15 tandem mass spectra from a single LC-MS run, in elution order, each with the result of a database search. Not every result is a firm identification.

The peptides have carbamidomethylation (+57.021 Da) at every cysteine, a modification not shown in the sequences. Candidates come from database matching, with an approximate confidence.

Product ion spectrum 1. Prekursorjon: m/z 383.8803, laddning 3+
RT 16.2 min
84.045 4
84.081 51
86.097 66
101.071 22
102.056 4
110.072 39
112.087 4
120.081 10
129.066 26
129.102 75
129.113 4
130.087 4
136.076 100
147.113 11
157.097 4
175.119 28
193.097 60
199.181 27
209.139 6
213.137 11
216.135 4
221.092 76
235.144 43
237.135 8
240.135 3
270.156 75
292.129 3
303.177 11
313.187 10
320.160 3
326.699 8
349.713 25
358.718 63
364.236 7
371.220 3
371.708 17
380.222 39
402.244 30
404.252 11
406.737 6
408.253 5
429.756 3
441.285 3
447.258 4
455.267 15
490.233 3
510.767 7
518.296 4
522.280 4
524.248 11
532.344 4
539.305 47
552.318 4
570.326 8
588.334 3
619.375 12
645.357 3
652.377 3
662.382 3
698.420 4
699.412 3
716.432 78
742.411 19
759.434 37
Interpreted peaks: 147.113 -> y1 | 404.252 -> y3 | 662.382 -> y5 | 759.434 -> y6 | 380.222 -> y6++ | 429.756 -> y7++ | 129.066 -> b2 | 292.129 -> b3 | 129.102 -> y1-H2O | 130.087 -> y1-NH3 | 645.357 -> y5-NH3 | 742.411 -> y6-NH3 | 371.220 -> y6-H2O++ | 371.708 -> y6-NH3++ | 101.071 -> a2 | 320.160 -> internal-GYV | 84.045 -> immonium E-H2O | 84.081 -> immonium K-NH3 | 102.056 -> immonium E | 136.076 -> immonium Y
First choice: AGYVPSK[Carbamyl]KEK
Estimated probability: 45%
Competing matches: AGYVPSKK[Carbamyl]EK (25%)
Observed mass: 1148.619 Da

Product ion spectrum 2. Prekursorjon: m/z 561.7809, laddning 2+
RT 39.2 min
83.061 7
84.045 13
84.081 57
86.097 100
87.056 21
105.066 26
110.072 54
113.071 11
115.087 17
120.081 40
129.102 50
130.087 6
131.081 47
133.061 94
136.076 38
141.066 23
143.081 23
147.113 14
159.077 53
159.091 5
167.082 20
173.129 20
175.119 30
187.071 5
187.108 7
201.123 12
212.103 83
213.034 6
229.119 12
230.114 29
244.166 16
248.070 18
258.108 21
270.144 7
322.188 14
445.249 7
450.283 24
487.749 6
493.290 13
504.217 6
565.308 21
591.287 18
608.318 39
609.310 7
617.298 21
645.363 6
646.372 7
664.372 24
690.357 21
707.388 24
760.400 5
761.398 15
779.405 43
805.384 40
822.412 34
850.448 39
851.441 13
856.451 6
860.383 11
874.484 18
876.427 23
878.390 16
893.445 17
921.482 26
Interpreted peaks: 175.119 -> y1 | 322.188 -> y2 | 493.290 -> y3 | 608.318 -> y4 | 707.388 -> y5 | 822.412 -> y6 | 893.445 -> y7 | 159.077 -> b2 | 230.114 -> b3 | 591.287 -> y4-NH3 | 690.357 -> y5-NH3 | 805.384 -> y6-NH3 | 876.427 -> y7-NH3 | 141.066 -> b2-H2O | 212.103 -> b3-H2O | 131.081 -> a2 | 258.108 -> internal-AAD | 120.081 -> immonium F
First choice: ASAADVDK[Carbamyl]FR
Estimated probability: 90%
Formula: C47H75N15O17
Observed mass: 1121.547 Da

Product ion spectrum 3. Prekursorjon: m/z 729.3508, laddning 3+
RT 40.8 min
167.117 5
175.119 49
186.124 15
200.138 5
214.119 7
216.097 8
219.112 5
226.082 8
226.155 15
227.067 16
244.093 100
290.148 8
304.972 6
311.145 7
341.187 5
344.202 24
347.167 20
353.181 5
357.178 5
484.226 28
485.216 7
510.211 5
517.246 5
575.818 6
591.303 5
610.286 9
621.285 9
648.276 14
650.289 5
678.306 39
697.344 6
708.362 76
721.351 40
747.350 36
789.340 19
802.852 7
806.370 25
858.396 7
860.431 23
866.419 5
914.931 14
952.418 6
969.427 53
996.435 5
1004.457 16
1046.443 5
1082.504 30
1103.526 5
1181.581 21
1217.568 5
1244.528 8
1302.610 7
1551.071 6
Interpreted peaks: 175.119 -> y1 | 290.148 -> y2 | 347.167 -> y3 | 484.226 -> y4 | 621.285 -> y5 | 311.145 -> y5++ | 678.306 -> y6 | 806.370 -> y7 | 969.427 -> y8 | 485.216 -> y8++ | 1082.504 -> y9 | 1181.581 -> y10 | 591.303 -> y10++ | 866.419 -> y14++ | 914.931 -> y15++ | 610.286 -> y15+++ | 244.093 -> b2 | 357.178 -> b3 | 697.344 -> b6 | 1004.457 -> b8 | 1103.526 -> b9 | 789.340 -> y7-NH3 | 952.418 -> y8-NH3 | 226.082 -> b2-H2O | 227.067 -> b2-NH3 | 216.097 -> a2 | 226.155 -> internal-PK | 648.276 -> internal-PKDCF | 747.350 -> internal-PKDCFV
First choice: DQLPKDCFVIYQGHHGDR selected as M+1
Estimated probability: 99%
Formula: C95H141N29O29S
Observed mass: 2185.031 Da (M+1 peak)

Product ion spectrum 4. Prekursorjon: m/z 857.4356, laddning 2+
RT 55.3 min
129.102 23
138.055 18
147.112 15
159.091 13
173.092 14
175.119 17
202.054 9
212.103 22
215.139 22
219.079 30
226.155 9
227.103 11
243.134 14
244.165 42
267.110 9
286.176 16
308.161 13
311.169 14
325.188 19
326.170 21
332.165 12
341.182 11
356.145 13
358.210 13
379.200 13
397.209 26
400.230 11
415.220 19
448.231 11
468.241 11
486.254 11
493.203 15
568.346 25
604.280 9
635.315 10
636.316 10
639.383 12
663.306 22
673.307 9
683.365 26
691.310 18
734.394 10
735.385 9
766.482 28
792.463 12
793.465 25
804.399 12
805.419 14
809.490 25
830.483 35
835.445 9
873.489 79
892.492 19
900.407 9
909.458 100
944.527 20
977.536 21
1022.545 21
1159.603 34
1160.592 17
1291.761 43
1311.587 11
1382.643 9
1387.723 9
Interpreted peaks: 175.119 -> y1 | 400.230 -> y4 | 683.365 -> y6 | 909.458 -> y8 | 1022.545 -> y9 | 1159.603 -> y10 | 735.385 -> y13++ | 691.310 -> b6 | 804.399 -> b7 | 673.307 -> b6-H2O | 311.169 -> internal-PNV | 448.231 -> internal-PNVH | 159.091 -> immonium W
First choice: ENPNVHIPEPWPAGR selected as M+1
Estimated probability: 99%
Formula: C77H113N23O22
Observed mass: 1712.857 Da (M+1 peak)

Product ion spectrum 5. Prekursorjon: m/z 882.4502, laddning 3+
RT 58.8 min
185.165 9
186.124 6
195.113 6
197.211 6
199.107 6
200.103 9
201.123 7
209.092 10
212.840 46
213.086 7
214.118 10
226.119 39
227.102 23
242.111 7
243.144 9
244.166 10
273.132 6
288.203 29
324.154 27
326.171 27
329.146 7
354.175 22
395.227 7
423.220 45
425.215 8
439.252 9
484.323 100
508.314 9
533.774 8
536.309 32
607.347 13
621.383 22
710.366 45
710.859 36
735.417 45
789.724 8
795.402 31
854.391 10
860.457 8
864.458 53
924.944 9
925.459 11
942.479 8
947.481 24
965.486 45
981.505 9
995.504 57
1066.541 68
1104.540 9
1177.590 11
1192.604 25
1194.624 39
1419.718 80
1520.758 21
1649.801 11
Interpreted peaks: 288.203 -> y2 | 484.323 -> y4 | 621.383 -> y5 | 735.417 -> y6 | 864.458 -> y7 | 995.504 -> y8 | 1066.541 -> y9 | 533.774 -> y9++ | 1194.624 -> y10 | 1419.718 -> y12 | 710.366 -> y12++ | 1520.758 -> y13 | 1649.801 -> y14 | 924.944 -> y16++ | 981.505 -> y17++ | 1192.604 -> y21++ | 795.402 -> y21+++ | 1177.590 -> y10-NH3 | 242.111 -> b3-H2O | 195.113 -> internal-PP | 199.107 -> internal-TP | 200.103 -> internal-AQ | 209.092 -> internal-PE-H2O | 226.119 -> internal-PQ | 227.102 -> internal-PE | 324.154 -> internal-PPE | 326.171 -> internal-PEV | 329.146 -> internal-AQE | 354.175 -> internal-PQQ | 423.220 -> internal-PPEV | 425.215 -> internal-PQQA | 439.252 -> internal-PEVI | 536.309 -> internal-PPEVI | 607.347 -> internal-PPEVIA
First choice: SATPPEVIAQETPQQAMENHPVIR selected as M+2
Estimated probability: 99%
Formula: C113H183N33O38S
Observed mass: 2644.329 Da (M+2 peak)

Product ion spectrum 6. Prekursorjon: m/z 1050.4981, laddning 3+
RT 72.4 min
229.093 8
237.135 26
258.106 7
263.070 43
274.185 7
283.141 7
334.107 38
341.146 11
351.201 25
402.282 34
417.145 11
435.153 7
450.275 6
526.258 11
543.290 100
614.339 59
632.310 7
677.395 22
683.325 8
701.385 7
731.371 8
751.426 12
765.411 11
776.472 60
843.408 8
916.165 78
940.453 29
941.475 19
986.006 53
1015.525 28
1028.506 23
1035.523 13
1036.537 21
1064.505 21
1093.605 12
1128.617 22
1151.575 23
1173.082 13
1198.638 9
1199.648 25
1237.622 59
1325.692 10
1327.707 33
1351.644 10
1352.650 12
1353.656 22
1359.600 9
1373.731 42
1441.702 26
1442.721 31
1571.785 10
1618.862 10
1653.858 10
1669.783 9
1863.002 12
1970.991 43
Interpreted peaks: 543.290 -> y5 | 940.453 -> y8 | 1237.622 -> y11 | 1441.702 -> y13 | 263.070 -> b2 | 334.107 -> b3 | 435.153 -> b4 | 526.258 -> y5-NH3 | 417.145 -> b4-H2O | 283.141 -> internal-PAN | 341.146 -> internal-PDQ | 731.371 -> internal-PDQYKV
First choice: M[Oxidation]DATANDIPDQYKVEGFPSIYYAPANNK selected as M+1
Estimated probability: 85%
Formula: C140H206N34O47S
Observed mass: 3148.472 Da (M+1 peak)

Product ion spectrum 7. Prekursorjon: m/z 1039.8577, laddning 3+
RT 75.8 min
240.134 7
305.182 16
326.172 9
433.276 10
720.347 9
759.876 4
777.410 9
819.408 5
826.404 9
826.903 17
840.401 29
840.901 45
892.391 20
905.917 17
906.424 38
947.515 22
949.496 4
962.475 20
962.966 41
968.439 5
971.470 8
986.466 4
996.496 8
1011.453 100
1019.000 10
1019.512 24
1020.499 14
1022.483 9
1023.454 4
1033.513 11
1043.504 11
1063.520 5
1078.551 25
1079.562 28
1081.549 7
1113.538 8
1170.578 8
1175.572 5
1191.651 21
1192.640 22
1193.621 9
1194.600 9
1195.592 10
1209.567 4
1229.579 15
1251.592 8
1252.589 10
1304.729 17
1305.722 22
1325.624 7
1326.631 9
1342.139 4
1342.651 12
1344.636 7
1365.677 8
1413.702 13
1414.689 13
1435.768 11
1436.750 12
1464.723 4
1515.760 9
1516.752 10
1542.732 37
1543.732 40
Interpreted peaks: 305.182 -> y3 | 433.276 -> y4 | 777.410 -> y7 | 947.515 -> y9 | 1078.551 -> y10 | 1191.651 -> y11 | 1304.729 -> y12 | 1435.768 -> y13 | 986.466 -> b9 | 1043.504 -> b10 | 1229.579 -> b11 | 1342.651 -> b12 | 1413.702 -> b13 | 1542.732 -> b14 | 840.401 -> b15++ | 905.917 -> b16++ | 962.475 -> b17++ | 1019.000 -> b18++ | 1325.624 -> b12-NH3 | 840.901 -> b15++ 13C | 906.424 -> b16++ 13C | 1079.562 -> y10 13C | 1305.722 -> y12 13C | 1326.631 -> b12-NH3 13C | 1543.732 -> b14 13C
First choice: IAGCIARDEGWLAEHMLIMGLTNEKTGK selected as M+3
Estimated probability: 99%
Formula: C134H220N38O41S3
Observed mass: 3116.551 Da (M+3 peak)

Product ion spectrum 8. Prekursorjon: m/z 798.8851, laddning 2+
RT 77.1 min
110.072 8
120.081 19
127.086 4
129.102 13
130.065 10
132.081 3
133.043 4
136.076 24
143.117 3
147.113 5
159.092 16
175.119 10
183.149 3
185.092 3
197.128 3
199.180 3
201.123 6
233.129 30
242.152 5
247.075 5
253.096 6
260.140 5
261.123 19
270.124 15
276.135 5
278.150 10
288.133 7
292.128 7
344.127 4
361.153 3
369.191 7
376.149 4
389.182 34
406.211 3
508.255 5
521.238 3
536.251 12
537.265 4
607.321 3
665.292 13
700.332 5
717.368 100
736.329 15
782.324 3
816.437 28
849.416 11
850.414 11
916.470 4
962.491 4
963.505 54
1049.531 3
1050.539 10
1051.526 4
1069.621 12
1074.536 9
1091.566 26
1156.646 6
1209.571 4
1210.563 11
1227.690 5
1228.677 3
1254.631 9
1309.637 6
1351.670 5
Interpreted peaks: 147.113 -> y1 | 278.150 -> y2 | 406.211 -> y3 | 521.238 -> y4 | 665.292 -> y6 | 736.329 -> y7 | 849.416 -> y8 | 962.491 -> y9 | 1049.531 -> y10 | 1209.571 -> y11 | 288.133 -> b2 | 129.102 -> y1-H2O | 261.123 -> y2-NH3 | 389.182 -> y3-NH3 | 270.124 -> b2-H2O | 369.191 -> b3-H2O | 260.140 -> a2 | 361.153 -> internal-TVC | 133.043 -> immonium C(cam) | 159.092 -> immonium W | 850.414 -> y8 13C | 1050.539 -> y10 13C
First choice: WTVCSLLAGSDQMK selected as M+1
Estimated probability: 99%
Formula: C68H110N18O22S2
Observed mass: 1595.756 Da (M+1 peak)

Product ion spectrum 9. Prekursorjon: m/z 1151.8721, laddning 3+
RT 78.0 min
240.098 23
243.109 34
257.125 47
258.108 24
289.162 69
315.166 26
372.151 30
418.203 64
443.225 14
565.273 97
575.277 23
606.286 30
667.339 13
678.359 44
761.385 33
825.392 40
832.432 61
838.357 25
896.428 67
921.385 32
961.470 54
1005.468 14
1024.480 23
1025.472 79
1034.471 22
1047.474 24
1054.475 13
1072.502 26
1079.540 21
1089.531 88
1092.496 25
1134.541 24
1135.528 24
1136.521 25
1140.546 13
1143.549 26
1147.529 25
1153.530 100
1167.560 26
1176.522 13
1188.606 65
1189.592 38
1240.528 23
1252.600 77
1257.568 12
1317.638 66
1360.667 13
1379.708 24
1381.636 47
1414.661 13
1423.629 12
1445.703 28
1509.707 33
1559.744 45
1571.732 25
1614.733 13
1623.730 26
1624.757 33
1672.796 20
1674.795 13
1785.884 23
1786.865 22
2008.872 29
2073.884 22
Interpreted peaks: 1240.528 -> y9 | 667.339 -> b6 | 1167.560 -> b11 | 1379.708 -> b13 | 1176.522 -> y9-CH4SO | 575.277 -> b11-H2O++
First choice: HSTIIDIGDNTIVPDDFTEKEM[Oxidation]QTGMWWR selected as M+2
Estimated probability: 30%
Competing matches: HSTIIDIGDNTIVPDDFTEKEMQTGM[Oxidation]WWR selected as M+2 (25%)
Observed mass: 3452.594 Da (M+2 peak)

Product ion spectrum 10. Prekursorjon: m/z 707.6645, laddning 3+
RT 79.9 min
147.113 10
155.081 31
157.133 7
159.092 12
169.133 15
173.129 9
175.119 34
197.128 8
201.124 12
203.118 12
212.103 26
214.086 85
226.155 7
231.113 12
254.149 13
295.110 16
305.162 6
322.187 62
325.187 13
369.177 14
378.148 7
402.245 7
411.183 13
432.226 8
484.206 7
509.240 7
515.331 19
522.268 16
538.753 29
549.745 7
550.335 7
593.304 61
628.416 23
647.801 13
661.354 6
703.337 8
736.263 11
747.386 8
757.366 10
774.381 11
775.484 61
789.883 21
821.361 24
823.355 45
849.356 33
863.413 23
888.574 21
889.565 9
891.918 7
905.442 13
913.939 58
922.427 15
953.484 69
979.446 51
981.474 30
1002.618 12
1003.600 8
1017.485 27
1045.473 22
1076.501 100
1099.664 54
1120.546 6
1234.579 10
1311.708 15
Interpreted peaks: no assignments
First choice: no peptide assigned
Observed mass: 2119.972 Da

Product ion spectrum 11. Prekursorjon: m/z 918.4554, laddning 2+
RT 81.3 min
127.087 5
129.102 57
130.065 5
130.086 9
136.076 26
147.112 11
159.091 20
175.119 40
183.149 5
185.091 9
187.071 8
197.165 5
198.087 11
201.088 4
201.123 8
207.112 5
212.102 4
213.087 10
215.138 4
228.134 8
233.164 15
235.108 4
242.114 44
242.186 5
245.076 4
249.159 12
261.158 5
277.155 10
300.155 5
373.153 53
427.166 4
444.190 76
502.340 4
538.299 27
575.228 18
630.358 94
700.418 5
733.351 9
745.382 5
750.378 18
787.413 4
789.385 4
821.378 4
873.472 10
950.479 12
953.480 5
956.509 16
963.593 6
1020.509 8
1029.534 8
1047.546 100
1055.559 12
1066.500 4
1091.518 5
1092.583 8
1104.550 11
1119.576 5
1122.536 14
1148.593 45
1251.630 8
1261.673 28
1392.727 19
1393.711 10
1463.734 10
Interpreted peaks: 175.119 -> y1 | 538.299 -> y4 | 750.378 -> y6 | 1047.546 -> y9 | 1148.593 -> y10 | 1261.673 -> y11 | 1392.727 -> y12 | 242.114 -> b2 | 373.153 -> b3 | 444.190 -> b4 | 575.228 -> b5 | 733.351 -> y6-NH3 | 1029.534 -> y9-H2O | 789.385 -> y14-NH3++ | 427.166 -> b4-NH3 | 185.091 -> internal-PS | 201.123 -> internal-SI | 213.087 -> internal-PD | 215.138 -> internal-LT | 136.076 -> immonium Y
First choice: [Delta:H(2)C(2)]-TNMAMLTPSIPDYTVR
Estimated probability: 85%
Observed mass: 1834.896 Da

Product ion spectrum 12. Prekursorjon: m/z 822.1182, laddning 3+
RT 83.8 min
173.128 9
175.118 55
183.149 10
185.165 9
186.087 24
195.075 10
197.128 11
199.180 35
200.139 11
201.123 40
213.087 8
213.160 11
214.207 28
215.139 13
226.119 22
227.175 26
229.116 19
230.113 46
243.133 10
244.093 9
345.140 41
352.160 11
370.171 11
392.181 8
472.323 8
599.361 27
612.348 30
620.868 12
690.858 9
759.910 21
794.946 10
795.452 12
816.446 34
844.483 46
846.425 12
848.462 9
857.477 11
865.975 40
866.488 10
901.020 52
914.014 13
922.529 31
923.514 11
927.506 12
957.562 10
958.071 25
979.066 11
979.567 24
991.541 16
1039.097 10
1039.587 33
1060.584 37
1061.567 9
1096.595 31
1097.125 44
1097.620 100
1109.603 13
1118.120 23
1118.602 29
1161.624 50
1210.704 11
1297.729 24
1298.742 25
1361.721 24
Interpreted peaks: 175.118 -> y1 | 620.868 -> y11++ | 759.910 -> y13++ | 816.446 -> y14++ | 865.975 -> y15++ | 922.529 -> y16++ | 979.066 -> y17++ | 1060.584 -> y18++ | 1118.120 -> y19++ | 230.113 -> b2 | 345.140 -> b3 | 1109.603 -> b9 | 690.858 -> b11++ | 612.348 -> y11-NH3++ | 857.477 -> y15-NH3++ | 914.014 -> y16-NH3++ | 213.087 -> b2-NH3 | 392.181 -> internal-DYL | 979.567 -> y17++ 13C
First choice: TQDYLLVLYDRLNNLK[Carbamyl]LGGGR
Estimated probability: 45%
Observed mass: 2463.333 Da

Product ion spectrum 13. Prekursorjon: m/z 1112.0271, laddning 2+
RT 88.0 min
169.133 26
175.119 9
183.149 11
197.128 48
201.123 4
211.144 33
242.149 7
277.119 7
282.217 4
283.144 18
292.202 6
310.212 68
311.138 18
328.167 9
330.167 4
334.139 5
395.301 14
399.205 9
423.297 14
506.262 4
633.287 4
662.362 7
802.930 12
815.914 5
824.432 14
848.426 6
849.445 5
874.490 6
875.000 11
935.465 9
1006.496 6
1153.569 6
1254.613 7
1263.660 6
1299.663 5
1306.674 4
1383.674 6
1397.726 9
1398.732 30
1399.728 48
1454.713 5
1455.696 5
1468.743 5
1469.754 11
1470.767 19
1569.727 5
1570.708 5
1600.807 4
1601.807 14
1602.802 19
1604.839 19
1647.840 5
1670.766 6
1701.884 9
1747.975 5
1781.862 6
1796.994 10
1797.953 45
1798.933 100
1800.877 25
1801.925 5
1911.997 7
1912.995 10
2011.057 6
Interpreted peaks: 506.262 -> y4 | 662.362 -> y6 | 848.426 -> y7 | 935.465 -> y8 | 1006.496 -> y9 | 1153.569 -> y10 | 1254.613 -> y11 | 1383.674 -> y12 | 1454.713 -> y13 | 1569.727 -> y14 | 1670.766 -> y15 | 311.138 -> b2 | 283.144 -> a2
First choice: FYLQTDAETFASWGVDMLK selected as M+1
Estimated probability: 90%
Formula: C103H148N22O31S
Observed mass: 2222.040 Da (M+1 peak)

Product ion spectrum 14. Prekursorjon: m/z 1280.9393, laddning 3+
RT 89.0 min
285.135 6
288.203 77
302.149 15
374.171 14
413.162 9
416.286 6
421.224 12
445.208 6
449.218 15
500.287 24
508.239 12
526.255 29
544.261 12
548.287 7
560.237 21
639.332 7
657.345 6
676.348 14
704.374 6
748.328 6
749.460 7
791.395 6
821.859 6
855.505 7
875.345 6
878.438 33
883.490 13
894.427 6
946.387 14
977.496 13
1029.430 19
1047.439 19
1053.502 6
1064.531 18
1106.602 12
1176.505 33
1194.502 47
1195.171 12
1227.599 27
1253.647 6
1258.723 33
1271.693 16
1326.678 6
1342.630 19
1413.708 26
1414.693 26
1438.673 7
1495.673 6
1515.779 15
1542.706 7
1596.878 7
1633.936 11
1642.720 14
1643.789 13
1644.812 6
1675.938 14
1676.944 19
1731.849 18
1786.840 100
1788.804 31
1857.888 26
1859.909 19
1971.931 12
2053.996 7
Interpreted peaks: 288.203 -> y2 | 500.287 -> y4 | 704.374 -> y6 | 791.395 -> y7 | 878.438 -> y8 | 977.496 -> y9 | 1064.531 -> y10 | 1227.599 -> y11 | 1342.630 -> y12 | 1542.706 -> y14 | 1786.840 -> y16 | 1857.888 -> y17 | 285.135 -> b2 | 544.261 -> b5 | 875.345 -> b8 | 946.387 -> b9 | 1047.439 -> b10 | 1194.502 -> b11 | 1495.673 -> b14 | 748.328 -> b14++ | 1642.720 -> b15 | 821.859 -> b15++ | 2053.996 -> b19 | 1438.673 -> y26-H2O++ | 1029.430 -> b10-H2O | 1176.505 -> b11-H2O | 302.149 -> internal-PFG | 374.171 -> internal-PFE | 445.208 -> internal-APFE | 449.218 -> internal-FPFG | 548.287 -> internal-PFGFV | 560.237 -> internal-PFEAD | 676.348 -> internal-PFGFVQ
First choice: FHTASDTDATFPFGFVQLAPFEADYSVSSGFPDIR selected as M+1
Estimated probability: 98%
Formula: C178H247N41O55
Observed mass: 3839.796 Da (M+1 peak)

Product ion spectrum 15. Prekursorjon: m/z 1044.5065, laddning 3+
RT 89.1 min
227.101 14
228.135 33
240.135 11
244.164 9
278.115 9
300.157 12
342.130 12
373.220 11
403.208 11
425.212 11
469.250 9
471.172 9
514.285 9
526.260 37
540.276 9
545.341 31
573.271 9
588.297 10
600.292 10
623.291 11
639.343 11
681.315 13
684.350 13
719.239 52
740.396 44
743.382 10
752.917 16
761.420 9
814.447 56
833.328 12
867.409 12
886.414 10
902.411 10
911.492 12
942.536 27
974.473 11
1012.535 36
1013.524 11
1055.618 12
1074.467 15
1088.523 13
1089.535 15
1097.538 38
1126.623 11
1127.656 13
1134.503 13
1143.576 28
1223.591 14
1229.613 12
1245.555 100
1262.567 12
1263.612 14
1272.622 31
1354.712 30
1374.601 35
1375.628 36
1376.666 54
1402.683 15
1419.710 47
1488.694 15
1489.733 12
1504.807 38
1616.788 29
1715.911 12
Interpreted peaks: 403.208 -> y3 | 540.276 -> y4 | 1245.555 -> y10 | 623.291 -> y10++ | 1374.601 -> y11 | 300.157 -> b3 | 573.271 -> b5 | 743.382 -> b7
First choice: ADIWSLGITLIEMAQIEPPNHEMHPMR selected as M+2
Estimated probability: 35%
Competing matches: ADIWSLGITLIEMAQ[Deamidated]IEPPNHEMHPMR selected as M+1 (35%)
Observed mass: 3130.498 Da (M+2 peak)

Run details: The sample was taken from Dreissena polymorpha. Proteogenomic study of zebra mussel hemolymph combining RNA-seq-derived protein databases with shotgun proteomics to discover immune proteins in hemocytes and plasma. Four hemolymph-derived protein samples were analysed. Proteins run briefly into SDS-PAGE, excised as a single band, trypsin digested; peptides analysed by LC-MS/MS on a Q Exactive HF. Digestion protease: trypsin.